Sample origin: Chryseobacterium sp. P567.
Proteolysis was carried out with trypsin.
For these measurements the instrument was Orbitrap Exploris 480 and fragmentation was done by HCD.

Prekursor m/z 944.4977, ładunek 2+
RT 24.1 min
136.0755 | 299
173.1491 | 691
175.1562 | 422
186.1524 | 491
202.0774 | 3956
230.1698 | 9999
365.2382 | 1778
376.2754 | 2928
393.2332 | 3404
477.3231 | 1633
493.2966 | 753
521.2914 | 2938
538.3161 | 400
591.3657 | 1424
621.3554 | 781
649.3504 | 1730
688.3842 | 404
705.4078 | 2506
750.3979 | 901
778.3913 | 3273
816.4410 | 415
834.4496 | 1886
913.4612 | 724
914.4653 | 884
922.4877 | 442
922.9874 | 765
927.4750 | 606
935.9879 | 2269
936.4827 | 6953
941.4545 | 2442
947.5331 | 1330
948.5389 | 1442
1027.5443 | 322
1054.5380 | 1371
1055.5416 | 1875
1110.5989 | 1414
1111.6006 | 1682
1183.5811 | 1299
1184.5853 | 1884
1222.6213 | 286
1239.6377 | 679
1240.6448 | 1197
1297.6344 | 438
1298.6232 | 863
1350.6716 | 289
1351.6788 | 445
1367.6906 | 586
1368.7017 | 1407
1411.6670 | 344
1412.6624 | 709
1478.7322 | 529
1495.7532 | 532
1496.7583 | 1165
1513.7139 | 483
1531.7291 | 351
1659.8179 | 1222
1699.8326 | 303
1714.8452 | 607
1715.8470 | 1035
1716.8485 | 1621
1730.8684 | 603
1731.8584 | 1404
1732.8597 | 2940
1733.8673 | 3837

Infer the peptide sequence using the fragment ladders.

Precursor: m/z 944.4977; charge: 2+; neutral mass: 1886.981 Da.

y-ion series, C-terminus onward, starting at 19.018 (water plus a proton):
y1 376.2754: +357.2576 = K(+229.16)
y2 477.3231: +101.0477 = T
y3 591.3657: +114.0426 = N
y4 705.4078: +114.0421 = N
y5 834.4496: +129.0418 = E
y6 947.5331: +113.0835 = L/I
y7 1110.5989: +163.0658 = Y
y8 1239.6377: +129.0388 = E
y9 1367.6906: +128.0529 = Q
y10 1495.7532: +128.0626 = Q
Delta (MH+ - last y): 392.23 = Y with the terminal +229.16

b ions in order from the N-terminus, measured from a proton (1.007):
b1 393.2332: +392.2259 = Y with the terminal +229.16
b2 521.2914: +128.0582 = Q
b3 649.3504: +128.0590 = Q
b4 778.3913: +129.0409 = E
b5 941.4545: +163.0632 = Y
b6 1054.5380: +113.0835 = L/I
b7 1183.5811: +129.0431 = E
b8 1297.6344: +114.0533 = N
b9 1411.6670: +114.0326 = N
The gap from the last b ion to the whole peptide (MH+, less water) is 458.31, which corresponds to a gap (could be K(+229.16) + T, in either order)

The peptide (tmt)-YQQEYLENNTK(tmt) is the match, with a theoretical mass of 1886.978 Da. The masses do not tell L from I, so that choice is not read from the ladders.

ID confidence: 99%
Matched peaks:
136.08,imm Y
230.17,tag ion
365.24,a(1)+
376.28,y(1)+
393.23,b(1)+
477.32,y(2)+
493.30,a(2)+
521.29,b(2)+
591.37,y(3)+
621.36,a(3)+
649.35,b(3)+
688.38,y(4)-NH3+
705.41,y(4)+
750.40,a(4)+
778.39,b(4)+
816.44,y(5)-H2O+
834.45,y(5)+
913.46,a(5)+
935.99,prec-NH3++
941.45,b(5)+
947.53,y(6)+
948.54,y(6)+ isotope
1054.54,b(6)+
1110.60,y(7)+
1111.60,y(7)+ isotope
1183.58,b(7)+
1184.59,b(7)+ isotope
1222.62,y(8)-NH3+
1239.64,y(8)+
1297.63,b(8)+
1350.67,y(9)-NH3+
1351.68,y(9)-NH3+ isotope
1367.69,y(9)+
1411.67,b(9)+
1478.73,y(10)-NH3+
1495.75,y(10)+